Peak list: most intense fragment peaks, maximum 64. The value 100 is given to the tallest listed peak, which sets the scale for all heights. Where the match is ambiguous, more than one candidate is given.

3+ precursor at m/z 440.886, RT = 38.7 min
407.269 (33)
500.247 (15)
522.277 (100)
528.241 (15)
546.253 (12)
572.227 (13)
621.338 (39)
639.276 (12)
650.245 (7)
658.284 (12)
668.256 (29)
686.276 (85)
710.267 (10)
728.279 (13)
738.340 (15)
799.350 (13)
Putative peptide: SVFVDNIDFLK + an aluminium ion in place of three protons (+23.958 Da) (site open) - doubtful, 30%
Precursor neutral mass: 1319.636 Da
Ion assignments:
y3	407.269
b5	572.227
b6-H2O	668.256
b6	686.276
b7	799.350

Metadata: The sample is from Arabidopsis thaliana. Sample details: strain: Col-0; time: 2.5 weeks growth; medium: soil, 16 hour photoperiod. The sample was digested using trypsin. Acquisition was done on Q Exactive.